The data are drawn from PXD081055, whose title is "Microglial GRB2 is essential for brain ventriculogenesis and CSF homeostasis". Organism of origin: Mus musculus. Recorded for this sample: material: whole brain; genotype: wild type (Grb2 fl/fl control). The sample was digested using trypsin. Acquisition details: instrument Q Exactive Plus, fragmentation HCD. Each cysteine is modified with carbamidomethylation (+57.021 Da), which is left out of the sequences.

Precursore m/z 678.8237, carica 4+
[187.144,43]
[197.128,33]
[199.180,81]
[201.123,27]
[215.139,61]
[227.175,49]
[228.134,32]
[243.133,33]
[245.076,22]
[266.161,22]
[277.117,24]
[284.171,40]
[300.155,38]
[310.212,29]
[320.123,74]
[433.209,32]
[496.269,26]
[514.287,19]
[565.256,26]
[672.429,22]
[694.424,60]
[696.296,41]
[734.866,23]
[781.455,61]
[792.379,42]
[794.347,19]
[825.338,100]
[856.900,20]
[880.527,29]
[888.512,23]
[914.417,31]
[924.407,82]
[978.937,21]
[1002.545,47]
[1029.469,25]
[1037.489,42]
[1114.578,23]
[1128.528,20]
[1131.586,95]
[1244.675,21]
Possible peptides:
1. LTLEGLEEDEDDDDDKVSPTVLHK: 99%
PTMs: none | Precursor error: -0.2 ppm | Bond coverage: 11 of 23 | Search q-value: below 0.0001 | Protein match: Glycerophosphocholine phosphodiesterase GPCPD1 (Gpcpd1, Q8C0L9) | Organism: Mus musculus | Measured neutral mass: 2711.266 Da
What each peak is:
187.14	a2
197.13	b2-H2O
215.14	b2
266.16	y2-H2O
284.17	y2
300.16	internal LEG
310.21	b3-H2O
514.29	b5
694.42	y6
734.87	y13++
781.46	y7
792.38	y14++
856.90	y15++
880.53	y8
914.42	y16++
978.94	y17++